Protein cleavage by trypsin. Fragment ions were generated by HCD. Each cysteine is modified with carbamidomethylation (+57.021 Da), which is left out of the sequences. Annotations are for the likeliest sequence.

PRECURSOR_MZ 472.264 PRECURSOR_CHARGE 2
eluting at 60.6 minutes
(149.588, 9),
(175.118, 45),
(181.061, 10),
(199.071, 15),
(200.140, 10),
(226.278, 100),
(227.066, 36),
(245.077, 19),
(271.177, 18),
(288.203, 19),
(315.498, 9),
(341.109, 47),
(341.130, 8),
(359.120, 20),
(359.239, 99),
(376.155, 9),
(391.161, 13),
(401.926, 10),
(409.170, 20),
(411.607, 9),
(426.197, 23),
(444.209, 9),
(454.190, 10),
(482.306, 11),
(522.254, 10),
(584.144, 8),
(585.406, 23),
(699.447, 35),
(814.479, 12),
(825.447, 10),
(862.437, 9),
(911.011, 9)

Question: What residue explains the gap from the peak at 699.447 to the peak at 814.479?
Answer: It works out to 115.032, which fits aspartate (D) (residue mass 115.027).

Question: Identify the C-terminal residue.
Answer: R, arginine.

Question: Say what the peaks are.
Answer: 175.118 y1 | 288.203 y2 | 359.239 y3 | 585.406 y5 | 699.447 y6 | 814.479 y7 | 245.077 b2 | 359.120 b3 | 271.177 y2-NH3 | 227.066 b2-H2O | 341.109 b3-H2O | 454.190 b4-H2O

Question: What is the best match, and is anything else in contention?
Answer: EDNIIALR - 0.99

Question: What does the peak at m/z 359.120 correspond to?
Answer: Peak at m/z 359.120, assigned b3: the first 3 residues (EDN), charge 1+.

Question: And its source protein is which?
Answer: Importin subunit alpha (CHLRE_04g215850v5, A8J9Q1, Chlamydomonas reinhardtii), residues 26 to 33.